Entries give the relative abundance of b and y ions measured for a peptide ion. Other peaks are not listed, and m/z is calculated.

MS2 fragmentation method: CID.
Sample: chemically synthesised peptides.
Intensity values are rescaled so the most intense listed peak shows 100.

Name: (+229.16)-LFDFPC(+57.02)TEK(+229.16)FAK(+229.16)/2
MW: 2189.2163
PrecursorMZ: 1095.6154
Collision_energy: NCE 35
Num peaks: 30
343.254 5 b1
376.276 5 y1
447.313 4 y2
490.323 8 b2
594.381 5 y3
605.350 100 b3
671.384 3 y7^2
719.910 18 y8^2
752.418 22 b4
793.444 48 y9^2
798.928 3 b9^2
849.471 3 b5
850.958 4 y10^2
872.463 7 b10^2
907.981 7 b11^2
924.492 8 y11^2
951.639 17 y4
1009.501 5 b6
1080.682 3 y5
1110.549 1 b7
1181.729 6 y6
1239.592 8 b8
1341.760 7 y7
1438.813 53 y8
1585.881 61 y9
1596.850 4 b9
1700.908 8 y10
1743.918 3 b10
1814.955 4 b11
1847.977 8 y11

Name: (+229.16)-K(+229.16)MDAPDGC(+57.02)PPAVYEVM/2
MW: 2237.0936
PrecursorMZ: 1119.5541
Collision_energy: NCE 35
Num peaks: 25
587.428 11 b1
640.301 1 y5
667.336 12 b8^2
711.338 1 y6
715.862 10 b9^2
718.469 6 b2
764.389 7 b10^2
799.907 50 b11^2
808.391 2 y7
833.496 100 b3
849.441 69 b12^2
904.533 26 b4
905.444 64 y8
930.973 31 b13^2
995.494 60 b14^2
1001.585 5 b5
1045.029 42 b15^2
1065.474 5 y9
1173.634 6 b7
1333.664 45 b8
1334.576 24 y12
1405.613 18 y13
1430.717 3 b9
1598.807 3 b11
1697.875 5 b12

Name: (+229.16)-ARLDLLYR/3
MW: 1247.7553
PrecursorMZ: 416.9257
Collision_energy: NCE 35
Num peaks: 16
175.119 6 y1
229.158 8 b2^2
285.700 1 b3^2
301.207 2 b1
338.182 12 y2
343.213 100 b4^2
396.734 2 y6^2
399.755 8 b5^2
451.266 15 y3
456.297 21 b6^2
457.308 2 b2
537.829 26 b7^2
564.350 48 y4
679.377 4 y5
792.461 2 y6
911.588 2 b6

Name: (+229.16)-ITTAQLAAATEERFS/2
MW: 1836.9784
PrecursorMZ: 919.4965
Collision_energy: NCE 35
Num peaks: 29
343.254 32 b1
409.219 21 y3
420.198 1 y7^2
444.302 20 b2
455.717 1 y8^2
491.235 2 y9^2
538.262 46 y4
545.350 26 b3
616.387 31 b4
667.305 8 y5
744.445 86 b5
768.352 20 y6
793.441 100 b13^2
839.389 31 y7
857.529 70 b6
866.975 39 b14^2
910.427 34 y8
928.567 49 b7
981.464 62 y9
999.604 51 b8
1070.641 39 b9
1094.548 41 y10
1171.688 13 b10
1222.606 33 y11
1293.643 33 y12
1300.731 17 b11
1394.691 29 y13
1429.774 13 b12
1495.739 83 y14

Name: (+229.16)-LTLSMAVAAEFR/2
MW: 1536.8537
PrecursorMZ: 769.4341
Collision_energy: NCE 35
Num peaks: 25
322.187 77 y2
343.254 38 b1
346.690 1 y6^2
444.302 41 b2
451.230 4 y3
491.245 1 y9^2
522.267 6 y4
547.787 2 y10^2
557.386 25 b3
593.304 19 y5
598.311 1 y11^2
644.418 49 b4
692.373 19 y6
763.410 15 y7
775.459 17 b5
846.496 47 b6
894.450 56 y8
945.564 53 b7
981.482 100 y9
1016.601 33 b8
1087.638 25 b9
1094.566 56 y10
1195.614 72 y11
1216.681 88 b10
1363.749 19 b11

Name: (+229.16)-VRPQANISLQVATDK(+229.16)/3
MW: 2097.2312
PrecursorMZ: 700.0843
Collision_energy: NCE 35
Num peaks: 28
329.239 1 b1
376.276 28 y1
445.761 2 y6^2
448.269 6 b6^2
491.303 17 y2
504.811 5 b7^2
548.327 4 b8^2
582.393 4 b3
592.350 33 y3
604.869 20 b9^2
659.382 1 y10^2
663.387 50 y4
668.899 100 b10^2
710.451 3 b4
718.433 44 b11^2
753.951 34 b12^2
758.930 1 y12^2
762.456 22 y5
804.475 15 b13^2
861.989 7 b14^2
890.514 7 y6
895.531 1 b6
1003.599 2 y7
1008.615 3 b7
1090.631 3 y8
1095.647 1 b8
1208.731 7 b9
1336.790 2 b10